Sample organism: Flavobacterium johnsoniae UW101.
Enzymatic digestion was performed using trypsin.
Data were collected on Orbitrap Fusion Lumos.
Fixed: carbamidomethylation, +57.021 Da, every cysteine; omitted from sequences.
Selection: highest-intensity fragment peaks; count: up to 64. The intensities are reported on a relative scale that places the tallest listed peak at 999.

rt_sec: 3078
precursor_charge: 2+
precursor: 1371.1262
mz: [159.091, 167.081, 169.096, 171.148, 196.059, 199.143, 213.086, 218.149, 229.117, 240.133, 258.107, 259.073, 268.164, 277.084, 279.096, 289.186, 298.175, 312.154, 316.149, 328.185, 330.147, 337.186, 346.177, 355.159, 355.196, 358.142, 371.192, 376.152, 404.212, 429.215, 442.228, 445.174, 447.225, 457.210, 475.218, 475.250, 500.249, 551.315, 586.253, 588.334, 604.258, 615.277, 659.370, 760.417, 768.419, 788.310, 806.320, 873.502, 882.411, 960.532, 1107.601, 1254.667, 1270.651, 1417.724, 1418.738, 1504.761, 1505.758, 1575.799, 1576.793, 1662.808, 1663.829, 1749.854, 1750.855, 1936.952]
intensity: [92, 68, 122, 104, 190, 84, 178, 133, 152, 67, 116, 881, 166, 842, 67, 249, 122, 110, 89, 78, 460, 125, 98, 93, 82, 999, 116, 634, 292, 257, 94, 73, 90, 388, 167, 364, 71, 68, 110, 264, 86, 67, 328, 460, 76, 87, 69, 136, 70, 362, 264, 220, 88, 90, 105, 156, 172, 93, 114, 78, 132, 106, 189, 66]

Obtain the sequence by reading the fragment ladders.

Precursor m/z 1371.1262 at 2+ works out to 2740.238 Da neutral mass.

With water plus a proton (19.018) as the starting point, the y ladder from the C-terminus reads:
y2 218.149: +199.131 = a gap consistent with A + K
y3 289.186: +71.037 = A
y4 404.212: +115.026 = D
y5 475.250: +71.038 = A
y6 588.334: +113.084 = L/I
y7 659.370: +71.036 = A
y8 760.417: +101.047 = T
y9 873.502: +113.085 = L/I
y10 960.532: +87.030 = S
y11 1107.601: +147.069 = F
y12 1254.667: +147.066 = F
y13 1417.724: +163.057 = Y
y14 1504.761: +87.037 = S
y15 1575.799: +71.038 = A
y17 1749.854: +174.055 = tentatively S + S
From the last y ion up to MH+: 991.39 = an unassigned stretch

Here is the b series, read from the N-terminus and starting from a proton (1.007):
b2 277.084: +276.077 = a gap consistent with E + M(+15.99)
b3 376.152: +99.068 = V
b4 475.218: +99.066 = V
b5 604.258: +129.040 = E
b7 806.320: +202.062 = a gap consistent with A + M, or D + S

b 806.320 plus y 1749.854 differs from the neutral mass plus two protons by 186.08 = W

Putting the steps together: <gap 276.077>VVE<gap 202.062>W<gap 174.055>ASYFFSLTALADA<gap 199.131>. This is not a full sequence. Each L may be isoleucine.

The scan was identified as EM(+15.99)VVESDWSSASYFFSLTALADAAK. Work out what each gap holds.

EM(+15.99) accounts for the 276.077 gap (calc. 276.078).
SD accounts for the 202.062 gap (calc. 202.059).
SS accounts for the 174.055 gap (calc. 174.064).
AK accounts for the 199.131 gap (calc. 199.132).
The peptide's calculated mass is 2740.258 Da.

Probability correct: 0.99
Fragment ions: imm(W) 159.091, int VV-28 171.148, int VV 199.143, b2-64 213.086, y2 218.149, int VE 229.117, int ADA 258.107, b2-18 259.073, b2 277.084, y3 289.186, b3-64 312.154, int VES 316.149, int VVE 328.185, int M(+15.99)VV 346.177, b3-18 358.142, int ALAD 371.192, b3 376.152, y4 404.212, a4 447.225, b4-18 457.210, b4 475.218, y5 475.250, b5-18 586.253, y6 588.334, b5 604.258, y7 659.370, y8 760.417, b7-18 788.310, b7 806.320, y9 873.502, y10 960.532, y11 1107.601, y12 1254.667, y13 1417.724, y13 iso1 1418.738, y14 1504.761, y14 iso1 1505.758, y15 1575.799, y15 iso1 1576.793, y17 1749.854, y17 iso1 1750.855